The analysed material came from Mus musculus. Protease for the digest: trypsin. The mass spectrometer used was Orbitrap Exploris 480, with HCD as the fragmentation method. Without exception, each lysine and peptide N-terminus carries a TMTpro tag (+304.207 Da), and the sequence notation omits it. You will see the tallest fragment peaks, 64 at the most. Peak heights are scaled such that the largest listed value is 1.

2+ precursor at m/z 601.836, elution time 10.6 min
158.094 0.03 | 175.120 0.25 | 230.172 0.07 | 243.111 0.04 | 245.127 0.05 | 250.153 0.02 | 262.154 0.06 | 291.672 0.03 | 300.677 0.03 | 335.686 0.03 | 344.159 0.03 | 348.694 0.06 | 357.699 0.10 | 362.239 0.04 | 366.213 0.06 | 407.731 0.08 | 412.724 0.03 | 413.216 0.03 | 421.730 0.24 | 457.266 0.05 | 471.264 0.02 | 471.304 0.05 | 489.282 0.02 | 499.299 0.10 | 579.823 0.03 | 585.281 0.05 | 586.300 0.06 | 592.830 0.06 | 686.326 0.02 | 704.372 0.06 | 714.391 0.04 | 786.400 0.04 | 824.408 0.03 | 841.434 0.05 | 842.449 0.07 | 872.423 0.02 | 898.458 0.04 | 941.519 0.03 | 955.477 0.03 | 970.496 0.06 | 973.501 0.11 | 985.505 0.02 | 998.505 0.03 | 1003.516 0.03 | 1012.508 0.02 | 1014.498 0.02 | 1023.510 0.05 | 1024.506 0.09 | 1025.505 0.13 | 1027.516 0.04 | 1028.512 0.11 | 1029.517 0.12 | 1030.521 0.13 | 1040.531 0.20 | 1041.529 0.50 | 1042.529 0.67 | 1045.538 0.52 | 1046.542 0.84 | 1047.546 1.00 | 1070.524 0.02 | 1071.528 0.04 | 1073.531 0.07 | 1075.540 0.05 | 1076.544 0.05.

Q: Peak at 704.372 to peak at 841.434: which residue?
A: A residue mass of 137.059, that of histidine (H), matches the observed gap of 137.062.

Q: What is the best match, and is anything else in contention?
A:
- GHTNQVSR (near certain)

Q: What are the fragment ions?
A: y(1)-NH3 at 158.094; y(1) at 175.120; y(2)-NH3 at 245.127; y(2) at 262.154; internal TNQ at 344.159; b(4)-H2O²⁺ at 348.694; b(4)²⁺ at 357.699; b(1) at 362.239; b(5)-H2O²⁺ at 412.724; b(5)-NH3²⁺ at 413.216; b(5)²⁺ at 421.730; b(6)²⁺ at 471.264; a(2) at 471.304; y(4) at 489.282; b(2) at 499.299; y(5)-NH3 at 586.300; precursor-H2O²⁺ at 592.830; y(6) at 704.372; b(4) at 714.391; y(7)-NH3 at 824.408; y(7) at 841.434; b(5) at 842.449; b(6) at 941.519

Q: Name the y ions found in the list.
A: y1, y2, y4, y6 and y7.

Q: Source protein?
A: WD repeat-containing protein 1 (Wdr1, O88342), residues 363 to 370.

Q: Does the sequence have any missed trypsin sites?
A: Zero.